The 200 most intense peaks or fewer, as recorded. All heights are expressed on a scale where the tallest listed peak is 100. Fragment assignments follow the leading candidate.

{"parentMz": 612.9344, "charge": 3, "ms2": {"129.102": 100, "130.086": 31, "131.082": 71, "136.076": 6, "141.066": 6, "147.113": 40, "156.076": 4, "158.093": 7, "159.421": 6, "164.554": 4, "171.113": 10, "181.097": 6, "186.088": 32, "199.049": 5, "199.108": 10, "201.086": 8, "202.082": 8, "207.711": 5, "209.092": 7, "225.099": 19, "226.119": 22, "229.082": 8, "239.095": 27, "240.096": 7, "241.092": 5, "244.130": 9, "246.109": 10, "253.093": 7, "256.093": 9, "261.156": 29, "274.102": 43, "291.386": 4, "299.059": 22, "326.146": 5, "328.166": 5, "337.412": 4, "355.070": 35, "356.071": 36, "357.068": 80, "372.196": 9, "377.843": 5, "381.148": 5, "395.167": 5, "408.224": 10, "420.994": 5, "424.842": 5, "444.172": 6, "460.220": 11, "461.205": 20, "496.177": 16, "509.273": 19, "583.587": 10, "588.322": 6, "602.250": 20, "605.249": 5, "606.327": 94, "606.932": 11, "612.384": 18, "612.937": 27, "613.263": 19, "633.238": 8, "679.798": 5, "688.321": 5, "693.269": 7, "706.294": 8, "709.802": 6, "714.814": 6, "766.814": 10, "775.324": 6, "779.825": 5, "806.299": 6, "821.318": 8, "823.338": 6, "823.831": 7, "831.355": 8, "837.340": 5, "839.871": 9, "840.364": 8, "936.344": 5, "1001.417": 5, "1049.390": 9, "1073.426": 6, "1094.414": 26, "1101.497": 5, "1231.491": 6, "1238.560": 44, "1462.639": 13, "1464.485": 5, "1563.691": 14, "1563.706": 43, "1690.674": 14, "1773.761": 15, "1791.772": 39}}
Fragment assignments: 129.102 (y1-H2O), 130.086 (y1-NH3), 131.082 (y2++), 147.113 (y1), 171.113 (int. PT-CO), 181.097 (int. PT-H2O), 199.108 (int. PT), 225.099 (int. SH), 244.130 (y2-NH3), 246.109 (a2), 253.093 (int. HD), 256.093 (b2-H2O), 261.156 (y2), 274.102 (b2), 326.146 (int. TSH), 372.196 (y6++), 408.224 (y3), 444.172 (b4-H2O), 460.220 (int. PTFN), 496.177 (int. HDQD), 509.273 (y4), 588.322 (y5-H2O), 606.327 (y5), 606.932 (precursor-H2O+++), 612.937 (precursor+++), 679.798 (y11-NH3++), 688.321 (y11++), 706.294 (b12-H2O++), 779.825 (b13-H2O++), 831.355 (y14-NH3++), 837.340 (b14-NH3++), 839.871 (y14++), 1094.414 (b9), 1101.497 (y9), 1231.491 (b10), 1238.560 (y10), 1462.639 (y12), 1563.691 (y13), 1690.674 (b14)
Peptide: (cam)-TDTSHHDQDHPTFNK
How sure: 0.85
Chemical formula: C76H109N25O29
Precursor error: -0.5 ppm
Share of listed intensity explained: 54%
Bond coverage: 12 of 14
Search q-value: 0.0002
From protein: Alpha-1-antitrypsin (SERPINA1, P01009)
Taxon: Homo sapiens
Order taken from the database: D7-D9

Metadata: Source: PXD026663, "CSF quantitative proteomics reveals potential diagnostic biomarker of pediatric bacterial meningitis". Sample origin: Homo sapiens. Enzyme used for proteolysis: trypsin. Spectra from Q Exactive. The software merged each recognised isotope cluster into one peak at charge 1.